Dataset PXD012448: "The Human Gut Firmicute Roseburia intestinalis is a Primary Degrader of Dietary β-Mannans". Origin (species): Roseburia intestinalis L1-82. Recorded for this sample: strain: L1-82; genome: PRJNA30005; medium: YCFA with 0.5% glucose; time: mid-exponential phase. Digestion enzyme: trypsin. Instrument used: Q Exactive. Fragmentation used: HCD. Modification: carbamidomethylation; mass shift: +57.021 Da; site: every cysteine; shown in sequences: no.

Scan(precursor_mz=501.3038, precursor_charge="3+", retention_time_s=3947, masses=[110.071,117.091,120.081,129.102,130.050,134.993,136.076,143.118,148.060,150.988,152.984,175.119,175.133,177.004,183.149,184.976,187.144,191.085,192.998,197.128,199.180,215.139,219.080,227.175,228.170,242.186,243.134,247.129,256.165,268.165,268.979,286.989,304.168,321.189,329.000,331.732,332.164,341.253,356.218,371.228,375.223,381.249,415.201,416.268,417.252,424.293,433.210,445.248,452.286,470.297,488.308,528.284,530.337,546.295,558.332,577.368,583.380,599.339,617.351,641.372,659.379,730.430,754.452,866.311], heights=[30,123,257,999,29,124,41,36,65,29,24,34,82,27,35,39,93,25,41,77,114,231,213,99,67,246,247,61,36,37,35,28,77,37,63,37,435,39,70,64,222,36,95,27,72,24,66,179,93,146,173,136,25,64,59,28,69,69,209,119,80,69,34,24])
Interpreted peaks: 130.050 = y1-H2O; 148.060 = y1; 191.085 = a2; 219.080 = b2; 247.129 = y2; 268.165 = b3-CH4SO; 304.168 = a3; 332.164 = b3; 341.253 = internal IKV; 356.218 = internal LLE; 371.228 = internal EIK; 375.223 = y3; 381.249 = b4-CH4SO; 417.252 = a4; 445.248 = b4; 470.297 = y4-H2O; 488.308 = y4; 530.337 = a5; 558.332 = b5; 599.339 = y5-H2O; 617.351 = y5; 641.372 = b6-H2O; 659.379 = b6; 730.430 = y6; 754.452 = b7-H2O
Top hit: M(+15.99)ALILTLLEIKVE (near certain, 99%)
Modified residues: oxidation on M1; Formula: C69H124N14O20S; Theoretical neutral mass: 1500.8837 Da; Mass error: +3.9 ppm; Protein match: Aspartate carbamoyltransferase (pyrB, A0AAQ2UB41); Observed mass: 1500.890 Da; Stretches of unproven order: M1-A2